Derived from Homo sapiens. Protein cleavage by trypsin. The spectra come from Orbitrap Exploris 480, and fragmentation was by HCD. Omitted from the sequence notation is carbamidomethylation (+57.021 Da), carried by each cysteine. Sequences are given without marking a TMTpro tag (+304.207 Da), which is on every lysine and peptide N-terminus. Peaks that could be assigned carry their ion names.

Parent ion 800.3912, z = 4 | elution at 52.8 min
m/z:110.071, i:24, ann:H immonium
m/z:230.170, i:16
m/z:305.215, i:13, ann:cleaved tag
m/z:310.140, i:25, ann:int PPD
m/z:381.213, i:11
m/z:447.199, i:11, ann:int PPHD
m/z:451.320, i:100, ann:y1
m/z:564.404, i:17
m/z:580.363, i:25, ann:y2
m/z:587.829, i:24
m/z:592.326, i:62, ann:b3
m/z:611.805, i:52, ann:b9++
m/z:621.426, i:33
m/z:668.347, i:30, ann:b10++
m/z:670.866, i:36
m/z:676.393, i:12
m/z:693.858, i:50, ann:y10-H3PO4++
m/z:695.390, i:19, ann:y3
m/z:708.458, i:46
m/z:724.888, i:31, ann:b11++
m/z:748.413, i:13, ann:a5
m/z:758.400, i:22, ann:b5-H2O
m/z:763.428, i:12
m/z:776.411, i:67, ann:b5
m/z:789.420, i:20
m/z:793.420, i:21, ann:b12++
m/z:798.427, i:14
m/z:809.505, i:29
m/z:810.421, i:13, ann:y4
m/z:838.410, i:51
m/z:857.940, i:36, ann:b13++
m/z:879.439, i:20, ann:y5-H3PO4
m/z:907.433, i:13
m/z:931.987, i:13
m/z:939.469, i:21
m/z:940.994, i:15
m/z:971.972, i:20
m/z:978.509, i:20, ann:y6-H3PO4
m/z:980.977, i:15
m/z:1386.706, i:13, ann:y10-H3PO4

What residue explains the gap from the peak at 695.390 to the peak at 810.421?
A gap of 115.031 fits aspartate (D), residue mass 115.027.

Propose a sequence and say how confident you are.
1. TGEPSPPHDILHEPPDVVS[Phospho]DDEK - 99%

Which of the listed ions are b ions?
b3, b5, b9, b10, b11, b12 and b13.

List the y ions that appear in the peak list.
y1, y2, y3 and y4.